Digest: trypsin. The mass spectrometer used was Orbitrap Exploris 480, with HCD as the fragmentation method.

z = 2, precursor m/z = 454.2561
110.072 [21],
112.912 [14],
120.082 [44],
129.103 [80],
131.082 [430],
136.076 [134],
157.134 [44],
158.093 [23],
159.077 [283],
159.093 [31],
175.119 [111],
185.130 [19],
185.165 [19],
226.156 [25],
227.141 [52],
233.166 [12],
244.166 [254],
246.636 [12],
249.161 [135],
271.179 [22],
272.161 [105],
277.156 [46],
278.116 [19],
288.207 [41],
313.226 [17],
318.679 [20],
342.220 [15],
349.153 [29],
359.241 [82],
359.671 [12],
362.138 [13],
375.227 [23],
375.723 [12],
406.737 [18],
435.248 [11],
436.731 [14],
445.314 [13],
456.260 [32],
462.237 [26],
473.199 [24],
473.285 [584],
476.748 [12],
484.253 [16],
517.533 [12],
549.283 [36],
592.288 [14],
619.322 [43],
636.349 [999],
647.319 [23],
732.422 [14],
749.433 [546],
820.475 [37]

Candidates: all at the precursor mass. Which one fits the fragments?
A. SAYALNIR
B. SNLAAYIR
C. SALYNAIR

Pick C, SALYNAIR. b and y ions that find a matching peak: 5 for A, 3 for B and 10 for C.

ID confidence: 99%
Peak identities:
131.082: a(2)
136.076: immonium Y
157.134: AL-CO internal
158.093: y(1)-NH3
159.077: b(2)
175.119: y(1)
185.130: AL internal
244.166: a(3)
249.161: LY-CO internal
271.179: y(2)-NH3
272.161: b(3)
277.156: LY internal
278.116: YN internal
288.207: y(2)
318.679: y(5)^2
349.153: YNA internal
359.241: y(3)
456.260: y(4)-NH3
462.237: ALYN internal
473.285: y(4)
619.322: y(5)-NH3
636.349: y(5)
749.433: y(6)
820.475: y(7)